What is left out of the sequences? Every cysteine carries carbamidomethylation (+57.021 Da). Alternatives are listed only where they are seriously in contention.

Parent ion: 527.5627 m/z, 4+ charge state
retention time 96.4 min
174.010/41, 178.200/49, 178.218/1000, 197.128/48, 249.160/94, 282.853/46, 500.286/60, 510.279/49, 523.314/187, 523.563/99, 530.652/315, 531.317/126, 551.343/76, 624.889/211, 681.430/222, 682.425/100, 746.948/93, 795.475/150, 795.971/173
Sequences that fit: {"QLYLPMLFKVRLLMVSR": "90%"}
Mass error: +0.3 ppm | Share of listed intensity explained: 50% | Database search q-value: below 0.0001 | Source protein: Exportin-1 (XPO1, O14980) | Neutral mass: 2106.222 Da
What each peak is: b(4)-H2O at 500.286, precursor-NH3(4+) at 523.314, precursor-NH3(4+) 13C at 523.563, y(13)(3+) at 530.652, y(9)(2+) at 551.343, y(10)(2+) at 624.889, y(11)(2+) at 681.430, y(12)(2+) at 746.948, y(13)(2+) at 795.475, y(13)(2+) 13C at 795.971

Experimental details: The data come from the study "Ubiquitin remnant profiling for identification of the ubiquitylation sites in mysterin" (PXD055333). Organism of origin: Homo sapiens. Sample details: strain: HEK293T; material: cells; genotype: mysterin RING finger and RZ finger mutant (H4014N/H4509A) overexpression; extract: K-ε-GG ubiquitin remnant peptide enrichment. Proteolytic enzyme: trypsin. Instrument used: Orbitrap Fusion Lumos. Fragmentation used: HCD.